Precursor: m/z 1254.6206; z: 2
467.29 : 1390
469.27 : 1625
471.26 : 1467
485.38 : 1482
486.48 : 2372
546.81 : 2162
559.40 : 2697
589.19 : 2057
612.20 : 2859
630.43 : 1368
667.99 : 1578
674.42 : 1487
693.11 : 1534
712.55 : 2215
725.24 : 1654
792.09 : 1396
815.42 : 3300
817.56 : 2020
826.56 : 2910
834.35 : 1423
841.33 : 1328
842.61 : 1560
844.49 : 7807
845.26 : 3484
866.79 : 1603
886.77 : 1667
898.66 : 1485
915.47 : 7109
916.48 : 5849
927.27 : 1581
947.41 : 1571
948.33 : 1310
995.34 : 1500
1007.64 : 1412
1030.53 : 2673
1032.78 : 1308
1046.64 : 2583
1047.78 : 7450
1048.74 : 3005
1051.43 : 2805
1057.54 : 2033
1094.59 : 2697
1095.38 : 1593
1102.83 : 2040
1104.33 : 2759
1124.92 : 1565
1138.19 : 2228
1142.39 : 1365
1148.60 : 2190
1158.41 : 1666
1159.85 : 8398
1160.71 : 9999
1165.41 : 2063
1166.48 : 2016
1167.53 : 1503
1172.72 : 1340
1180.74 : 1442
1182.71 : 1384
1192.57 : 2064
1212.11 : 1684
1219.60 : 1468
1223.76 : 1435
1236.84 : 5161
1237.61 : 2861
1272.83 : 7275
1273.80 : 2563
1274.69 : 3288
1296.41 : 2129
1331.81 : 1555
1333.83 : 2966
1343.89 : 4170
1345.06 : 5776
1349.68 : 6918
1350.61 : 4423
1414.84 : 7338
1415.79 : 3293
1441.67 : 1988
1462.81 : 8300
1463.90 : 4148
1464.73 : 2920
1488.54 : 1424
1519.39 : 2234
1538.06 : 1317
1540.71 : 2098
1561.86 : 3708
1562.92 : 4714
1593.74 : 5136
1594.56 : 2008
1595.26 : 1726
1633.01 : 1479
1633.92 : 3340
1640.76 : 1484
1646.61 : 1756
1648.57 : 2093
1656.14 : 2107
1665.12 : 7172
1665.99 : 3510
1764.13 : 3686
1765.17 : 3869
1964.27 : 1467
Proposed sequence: DPSANPYMAFAAILMAGIDGIQNK [99%]
Precursor mass error: +3.1 ppm
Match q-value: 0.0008
Protein match: Glutamine synthetase (H641_07422, U1F9V5)
Protein positions: 367-390
Protein's organism: Cutibacterium granulosum
Measured neutral mass: 2507.227 Da
Cleavage: one end was not made by the enzyme
Order not shown by the fragments: D1-N5, P6-Y7, G17-I18, G20-K24
Peaks accounted for:
467.29  b5-H2O
485.38  b5
559.40  y5
674.42  y6
826.56  y8-H2O
844.49  y8
898.66  y9-NH3
915.47  y9
947.41  b9
1046.64  y10
1094.59  b10
1148.60  b11-NH3
1159.85  y11
1165.41  b11
1219.60  b12-NH3
1236.84  b12
1272.83  y12
1273.80  y12 M+1
1331.81  b13-H2O
1343.89  y13
1349.68  b13
1350.61  b13 M+1
1414.84  y14
1415.79  y14 M+1
1462.81  b14
1463.90  b14 M+1
1561.86  y15
1593.74  b15
1594.56  b15 M+1
1633.01  y16
1665.12  b16
1665.99  b16 M+1
1764.13  y17
1765.17  y17 M+1

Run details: Sampled organism(s): Cutibacterium granulosum DSM 20700. Protease used: trypsin. Instrument: Orbitrap Fusion Lumos, CID. The fragment scans are low resolution (about ±0.5 m/z).